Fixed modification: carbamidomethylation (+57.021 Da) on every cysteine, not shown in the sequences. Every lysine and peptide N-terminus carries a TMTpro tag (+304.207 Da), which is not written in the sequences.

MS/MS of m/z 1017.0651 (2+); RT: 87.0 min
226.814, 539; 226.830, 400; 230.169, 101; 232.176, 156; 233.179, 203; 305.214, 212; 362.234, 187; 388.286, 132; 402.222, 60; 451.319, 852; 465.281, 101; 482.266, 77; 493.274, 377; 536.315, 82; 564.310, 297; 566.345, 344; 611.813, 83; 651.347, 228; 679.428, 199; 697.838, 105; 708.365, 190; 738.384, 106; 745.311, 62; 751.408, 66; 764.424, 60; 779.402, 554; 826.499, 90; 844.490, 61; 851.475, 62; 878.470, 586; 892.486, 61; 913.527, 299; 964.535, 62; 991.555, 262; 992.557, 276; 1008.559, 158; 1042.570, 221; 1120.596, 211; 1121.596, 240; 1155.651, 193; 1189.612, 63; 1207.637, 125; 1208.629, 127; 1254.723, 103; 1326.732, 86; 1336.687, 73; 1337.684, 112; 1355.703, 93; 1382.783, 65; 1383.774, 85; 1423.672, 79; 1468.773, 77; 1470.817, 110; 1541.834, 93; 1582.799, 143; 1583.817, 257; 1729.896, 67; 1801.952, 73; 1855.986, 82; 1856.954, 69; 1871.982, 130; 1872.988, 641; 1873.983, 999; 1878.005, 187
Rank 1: GMASGAVIESFLDK
Certainty: near certain
PTMs: only the fixed ones
Theoretical neutral mass: 2032.1160 Da
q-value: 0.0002
Peak labels: 451.319 = y_1+ | 566.345 = y_2+ | 679.428 = y_3+ | 826.499 = y_4+ | 913.527 = y_5+ | 1042.570 = y_6+ | 1155.651 = y_7+ | 1254.723 = y_8+ | 1382.783 = y_10+ | 362.234 = b_1+ | 493.274 = b_2+ | 564.310 = b_3+ | 651.347 = b_4+ | 708.365 = b_5+ | 779.402 = b_6+ | 878.470 = b_7+ | 991.555 = b_8+ | 1120.596 = b_9+ | 1207.637 = b_10+ | 1582.799 = b_13+ | 1189.612 = b_10-H2O+ | 1336.687 = b_11-H2O+ | 465.281 = a_2+ | 536.315 = a_3+ | 751.408 = a_6+ | 305.214 = tag ion | 992.557 = b_8+ isotope | 1121.596 = b_9+ isotope | 1337.684 = b_11-H2O+ isotope | 1383.774 = y_10+ isotope

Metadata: Protease: trypsin. Spectrometer: Orbitrap Fusion Lumos.